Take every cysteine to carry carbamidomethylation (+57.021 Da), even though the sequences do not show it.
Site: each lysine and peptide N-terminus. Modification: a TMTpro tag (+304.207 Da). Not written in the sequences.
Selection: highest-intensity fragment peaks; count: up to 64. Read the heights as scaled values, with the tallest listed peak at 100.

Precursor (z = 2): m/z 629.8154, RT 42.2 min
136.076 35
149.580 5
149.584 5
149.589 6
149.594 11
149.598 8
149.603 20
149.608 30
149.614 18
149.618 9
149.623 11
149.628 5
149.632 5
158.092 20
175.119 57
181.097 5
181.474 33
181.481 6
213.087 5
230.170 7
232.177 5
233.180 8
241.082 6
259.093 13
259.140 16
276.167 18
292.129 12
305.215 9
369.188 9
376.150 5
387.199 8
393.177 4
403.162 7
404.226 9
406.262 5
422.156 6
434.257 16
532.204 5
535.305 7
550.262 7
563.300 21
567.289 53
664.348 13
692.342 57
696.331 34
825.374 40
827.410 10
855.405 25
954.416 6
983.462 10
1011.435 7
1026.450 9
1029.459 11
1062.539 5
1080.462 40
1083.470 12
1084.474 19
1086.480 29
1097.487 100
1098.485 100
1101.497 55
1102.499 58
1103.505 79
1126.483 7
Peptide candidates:
1. EEEYQTR - 0.99
Mods: only the fixed ones; Calculated monoisotopic mass: 1257.6162 Da; Matched intensity: 38%; Residues the ladder does not order: none
Peaks accounted for: 175.119 y1; 692.342 b3; 567.289 y4; 825.374 y6; 136.076 imm(Y); 696.331 y5; 855.405 b4; 563.300 b2; 158.092 y1-NH3; 276.167 y2; 259.140 y2-NH3; 434.257 b1; 664.348 a3; 827.410 a4; 983.462 b5; 404.226 y3; 305.215 tag ion; 387.199 y3-NH3; 550.262 y4-NH3; 535.305 a2; 422.156 int EEY; 406.262 a1; 393.177 int YQT

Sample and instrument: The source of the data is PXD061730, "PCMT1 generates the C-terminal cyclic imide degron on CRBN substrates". The study covers Homo sapiens and Mus musculus. Sample conditions: run type: fraction series; material: hippocampus; tmt channels: wild type and Crbn knockout mice (4 each); fraction: 14. Cleaved with trypsin. Run on Orbitrap Eclipse, fragmented with HCD.